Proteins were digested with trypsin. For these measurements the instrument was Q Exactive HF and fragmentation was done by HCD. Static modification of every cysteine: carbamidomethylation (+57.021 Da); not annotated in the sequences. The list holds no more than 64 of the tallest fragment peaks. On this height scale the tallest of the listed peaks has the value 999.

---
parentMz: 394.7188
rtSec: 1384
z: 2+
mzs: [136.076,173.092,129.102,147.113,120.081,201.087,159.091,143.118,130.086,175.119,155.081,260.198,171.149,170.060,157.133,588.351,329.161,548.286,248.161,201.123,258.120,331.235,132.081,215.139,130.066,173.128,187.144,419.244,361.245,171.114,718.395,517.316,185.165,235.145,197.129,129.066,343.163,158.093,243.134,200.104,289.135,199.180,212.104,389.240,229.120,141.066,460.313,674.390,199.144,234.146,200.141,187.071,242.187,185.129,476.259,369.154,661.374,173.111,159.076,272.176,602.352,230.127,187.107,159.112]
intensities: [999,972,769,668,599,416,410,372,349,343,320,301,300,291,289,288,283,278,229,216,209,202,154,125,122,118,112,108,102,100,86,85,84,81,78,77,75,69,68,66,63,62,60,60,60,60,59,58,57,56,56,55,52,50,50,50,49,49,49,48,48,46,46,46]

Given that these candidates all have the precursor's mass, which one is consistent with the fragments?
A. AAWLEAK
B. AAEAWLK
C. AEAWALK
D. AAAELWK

Best fit: C
A count of matched b and y ions gives 2 for A, 4 for B, 6 for C and 2 for D.

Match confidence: 0.99
Marked peaks:
  147.113 y(1)
  260.198 y(2)
  331.235 y(3)
  517.316 y(4)
  588.351 y(5)
  201.087 b(2)
  129.102 y(1)-H2O
  130.086 y(1)-NH3
  242.187 y(2)-H2O
  173.092 a(2)
  329.161 internal AWA
  159.091 immonium W